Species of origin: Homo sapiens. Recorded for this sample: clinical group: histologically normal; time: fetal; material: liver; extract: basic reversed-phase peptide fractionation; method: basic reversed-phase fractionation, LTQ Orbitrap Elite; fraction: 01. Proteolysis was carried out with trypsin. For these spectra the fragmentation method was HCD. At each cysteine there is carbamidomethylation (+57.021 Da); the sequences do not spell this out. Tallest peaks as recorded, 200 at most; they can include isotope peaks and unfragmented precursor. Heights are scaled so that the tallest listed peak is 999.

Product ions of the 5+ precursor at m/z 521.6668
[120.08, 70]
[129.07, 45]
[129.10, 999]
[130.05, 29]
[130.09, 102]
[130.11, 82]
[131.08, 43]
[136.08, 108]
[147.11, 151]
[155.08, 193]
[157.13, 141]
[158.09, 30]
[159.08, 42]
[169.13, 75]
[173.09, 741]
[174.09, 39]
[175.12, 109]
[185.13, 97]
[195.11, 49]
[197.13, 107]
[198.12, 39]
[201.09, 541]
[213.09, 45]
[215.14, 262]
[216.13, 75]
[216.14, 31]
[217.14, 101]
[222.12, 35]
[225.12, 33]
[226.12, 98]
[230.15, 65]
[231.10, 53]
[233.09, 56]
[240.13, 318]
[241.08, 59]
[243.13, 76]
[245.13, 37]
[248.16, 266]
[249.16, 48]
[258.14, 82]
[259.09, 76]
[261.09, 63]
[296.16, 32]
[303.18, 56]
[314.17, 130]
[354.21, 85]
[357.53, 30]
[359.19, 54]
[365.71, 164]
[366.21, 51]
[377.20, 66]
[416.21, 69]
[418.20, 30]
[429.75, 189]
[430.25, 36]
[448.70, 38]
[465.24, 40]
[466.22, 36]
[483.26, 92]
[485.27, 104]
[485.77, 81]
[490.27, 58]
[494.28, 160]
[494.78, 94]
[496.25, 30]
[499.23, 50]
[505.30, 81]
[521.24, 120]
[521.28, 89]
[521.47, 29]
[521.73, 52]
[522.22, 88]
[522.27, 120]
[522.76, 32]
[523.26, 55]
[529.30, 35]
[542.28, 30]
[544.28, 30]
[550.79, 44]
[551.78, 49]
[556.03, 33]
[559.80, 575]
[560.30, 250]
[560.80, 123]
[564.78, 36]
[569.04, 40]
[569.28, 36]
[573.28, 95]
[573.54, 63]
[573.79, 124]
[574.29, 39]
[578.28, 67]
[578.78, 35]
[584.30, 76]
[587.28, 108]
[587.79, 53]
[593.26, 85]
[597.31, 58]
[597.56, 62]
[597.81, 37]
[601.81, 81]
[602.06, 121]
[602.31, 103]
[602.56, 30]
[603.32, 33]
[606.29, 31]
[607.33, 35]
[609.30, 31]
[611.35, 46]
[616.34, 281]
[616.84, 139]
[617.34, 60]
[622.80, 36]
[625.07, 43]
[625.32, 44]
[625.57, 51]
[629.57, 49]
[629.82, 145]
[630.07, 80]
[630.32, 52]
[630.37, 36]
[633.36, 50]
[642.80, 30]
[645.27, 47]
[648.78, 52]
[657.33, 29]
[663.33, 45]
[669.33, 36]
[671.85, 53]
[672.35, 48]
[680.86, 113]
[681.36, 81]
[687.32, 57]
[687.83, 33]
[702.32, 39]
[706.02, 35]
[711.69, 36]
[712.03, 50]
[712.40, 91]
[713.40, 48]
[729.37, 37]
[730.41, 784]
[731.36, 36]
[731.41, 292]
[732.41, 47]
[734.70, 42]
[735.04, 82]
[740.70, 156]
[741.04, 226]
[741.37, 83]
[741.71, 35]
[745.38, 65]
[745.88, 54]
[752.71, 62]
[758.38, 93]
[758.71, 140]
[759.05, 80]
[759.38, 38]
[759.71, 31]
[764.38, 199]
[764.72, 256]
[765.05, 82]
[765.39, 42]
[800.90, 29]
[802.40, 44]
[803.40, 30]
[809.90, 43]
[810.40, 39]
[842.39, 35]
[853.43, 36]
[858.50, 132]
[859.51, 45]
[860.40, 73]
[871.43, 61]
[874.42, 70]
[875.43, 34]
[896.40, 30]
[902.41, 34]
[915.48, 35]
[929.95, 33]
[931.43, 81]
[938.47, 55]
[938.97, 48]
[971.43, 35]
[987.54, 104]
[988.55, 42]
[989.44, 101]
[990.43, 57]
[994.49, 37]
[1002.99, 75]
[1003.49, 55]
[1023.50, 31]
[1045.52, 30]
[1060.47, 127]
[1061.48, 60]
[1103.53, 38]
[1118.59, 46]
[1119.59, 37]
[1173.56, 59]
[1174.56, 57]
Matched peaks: 147.11 is y1 +K | 248.16 is y2 +T | 377.20 is y3 +E | 505.30 is y4 +K | 633.36 is y5 +Q | 730.41 is y6 +P | 365.71 is y6^2 | 858.50 is y7 +K | 429.75 is y7^2 | 987.54 is y8 +E | 494.28 is y8^2 | 1118.59 is y9 +M | 559.80 is y9^2 | 616.34 is y10^2 +L | 680.86 is y11^2 +E | 745.38 is y12^2 +E | 809.90 is y13^2 +E | 874.42 is y14^2 +E | 938.47 is y15^2 +K | 1002.99 is y16^2 +E | 711.69 is y17^3 +K | 740.70 is y18^3 +S | 764.38 is y19^3 +A | 201.09 is b2 +AE | 314.17 is b3 +I | 622.80 is b11^2 | 687.32 is b12^2 +E | 496.25 is b13^3 +L | 129.10 is y1-H2O | 130.09 is y1-NH3 | 230.15 is y2-H2O | 359.19 is y3-H2O | 712.40 is y6-H2O | 485.27 is y8-H2O^2 | 550.79 is y9-H2O^2 | 607.33 is y10-H2O^2 | 671.85 is y11-H2O^2 | 800.90 is y13-H2O^2 | 929.95 is y15-NH3^2 | 994.49 is y16-NH3^2 | 296.16 is b3-H2O | 173.09 is a2 | 131.08 is int(AS-CO) | 157.13 is int(IA-CO) | 159.08 is int(AS) | 185.13 is int(IA) | 198.12 is int(PQ-CO) | 213.09 is int(ET-H2O) | 215.14 is int(EI-CO) | 216.13 is int(SK) | 217.14 is int(LM-CO) | 225.12 is int(EI-H2O) | 226.12 is int(PQ) | 231.10 is int(ET) | 233.09 is int(ME-CO) | 240.13 is int(KE-H2O) | 241.08 is int(EE-H2O) | 243.13 is int(EI) | 245.13 is int(LM) | 258.14 is int(KE) | 259.09 is int(EE) | 261.09 is int(ME) | 354.21 is int(KPQ) | 416.21 is int(ASKE) | 483.26 is int(EKPQ) | 584.30 is int(PQKET) | 130.11 is y1-H2O+i | 174.09 is a2+i | 216.14 is int(EI-CO)+i | 249.16 is y2+i | 366.21 is y6^2+i | 430.25 is y7^2+i | 485.77 is y8-H2O^2+i | 494.78 is y8^2+i | 560.30 is y9^2+i | 560.80 is y9^2+2i | 616.84 is y10^2+i | 617.34 is y10^2+2i | 672.35 is y11-H2O^2+i | 681.36 is y11^2+i | 687.83 is b12^2+i | 712.03 is y17^3+i | 731.41 is y6+i | 732.41 is y6+2i | 741.04 is y18^3+i | 741.37 is y18^3+2i | 741.71 is y18^3+3i | 745.88 is y12^2+i | 764.72 is y19^3+i | 765.05 is y19^3+2i | 765.39 is y19^3+3i | 810.40 is y13^2+i | 859.51 is y7+i | 938.97 is y15^2+i | 988.55 is y8+i | 1003.49 is y16^2+i | 1119.59 is y9+i
Likeliest peptide: AEIASKEKEEEELMEKPQKETK, 99%
Chemical formula: C110H186N28O42S
Theoretical neutral mass: 2603.3000 Da
Mass error: -0.9 ppm
Cleavages seen: 20 of 21
Protein's organism: Homo sapiens
Residues whose order the peaks leave open: A1-E2